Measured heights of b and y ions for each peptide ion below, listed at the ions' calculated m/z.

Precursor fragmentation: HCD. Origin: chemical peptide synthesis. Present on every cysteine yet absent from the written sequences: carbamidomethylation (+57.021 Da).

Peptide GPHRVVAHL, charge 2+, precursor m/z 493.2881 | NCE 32
132.102, 0.010 y1
155.081, 0.020 b2
269.161, 0.380 y2
292.140, 0.020 b3
323.693, 0.050 b6++
340.198, 0.130 y3
359.211, 0.110 b7++
416.251, 0.050 y7++
427.741, 0.450 b8++
439.266, 0.020 y4
448.242, 0.070 b4
464.777, 0.040 y8++
538.335, 0.020 y5
547.310, 0.070 b5
646.378, 0.280 b6
694.436, 0.050 y6
717.415, 1.000 b7
831.495, 0.080 y7
854.474, 0.070 b8

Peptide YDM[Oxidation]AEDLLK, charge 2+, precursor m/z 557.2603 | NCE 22
147.113, 0.340 y1
260.197, 0.150 y2
279.098, 0.730 b2
373.281, 0.150 y3
418.215, 0.570 y7++
426.133, 0.490 b3
475.729, 0.320 y8++
488.308, 0.200 y4
497.170, 0.130 b4
617.350, 0.360 y5
626.213, 0.070 b5
688.388, 0.870 y6
741.240, 0.090 b6
835.423, 1.000 y7
854.324, 0.100 b7
950.450, 0.680 y8
967.408, 0.130 b8

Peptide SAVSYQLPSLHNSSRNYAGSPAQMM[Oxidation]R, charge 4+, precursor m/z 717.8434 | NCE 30
159.076, 0.400 b2
175.119, 0.030 y1
258.145, 0.210 b3
345.177, 0.080 b4
375.175, 0.080 y6++
453.195, 0.020 y3
581.253, 0.030 y4
608.274, 0.050 y16+++
636.299, 0.020 b6
652.291, 0.030 y5
674.979, 0.030 y18+++
699.324, 0.020 y12++
707.343, 0.530 b20+++
739.694, 0.020 b21+++
742.840, 0.030 y13++
745.025, 0.260 y20+++
749.343, 0.080 y6
786.356, 0.050 y14++
787.711, 0.060 y21+++
836.375, 0.030 y7
842.065, 0.170 y22+++
843.378, 0.150 y15++
849.740, 0.070 b24+++
871.076, 0.320 y23+++
893.397, 0.060 y8
898.751, 0.020 b25+++
904.099, 0.060 y24+++
911.907, 0.160 y16++
964.434, 0.030 y9
968.449, 0.040 y17++
1011.965, 0.070 y18++
1060.511, 1.000 b20++
1117.034, 0.130 y20++
1181.063, 0.040 y21++

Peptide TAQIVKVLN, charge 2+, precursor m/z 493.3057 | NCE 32
133.061, 0.760 y1
173.092, 1.000 b2
301.151, 0.700 b3
414.235, 0.210 b4
473.308, 0.560 y4
513.303, 0.220 b5
572.377, 0.700 y5
685.461, 0.410 y6
740.466, 0.430 b7
813.519, 0.270 y7

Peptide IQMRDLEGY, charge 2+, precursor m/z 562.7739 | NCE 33
182.081, 0.720 y1
239.103, 0.540 y2
242.150, 0.210 b2
322.663, 0.060 b5++
368.145, 0.010 y3
373.190, 0.010 b3
379.205, 0.010 b6++
443.726, 0.010 b7++
529.292, 0.040 b4
644.318, 0.320 b5
752.357, 0.120 y6
757.403, 0.220 b6
883.398, 1.000 y7
886.445, 0.740 b7
943.467, 0.390 b8
1011.456, 0.430 y8

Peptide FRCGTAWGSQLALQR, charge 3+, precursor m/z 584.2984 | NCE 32
175.119, 0.160 y1
303.178, 0.140 y2
304.177, 0.060 b2
347.160, 0.020 b6++
416.262, 0.290 y3
440.200, 0.090 b7++
468.711, 0.150 b8++
487.299, 1.000 y4
576.256, 0.020 b10++
600.383, 0.820 y5
622.277, 0.110 b5
632.798, 0.020 b11++
693.314, 0.590 b6
728.441, 0.290 y6
815.473, 0.210 y7
872.495, 0.480 y8
879.393, 0.280 b7
936.414, 0.220 b8
1023.447, 0.090 b9
1058.574, 0.020 y9
1151.505, 0.120 b10

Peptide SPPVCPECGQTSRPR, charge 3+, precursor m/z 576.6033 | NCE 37
175.119, 0.020 y1
185.092, 0.140 b2
272.172, 0.060 y2
282.145, 0.050 b3
481.235, 0.100 y8++
545.757, 0.040 y9++
594.283, 0.360 y10++
674.298, 0.480 y11++
723.832, 0.220 y12++
772.359, 1.000 y13++
801.433, 0.020 y7
961.463, 0.020 y8
1187.559, 0.070 y10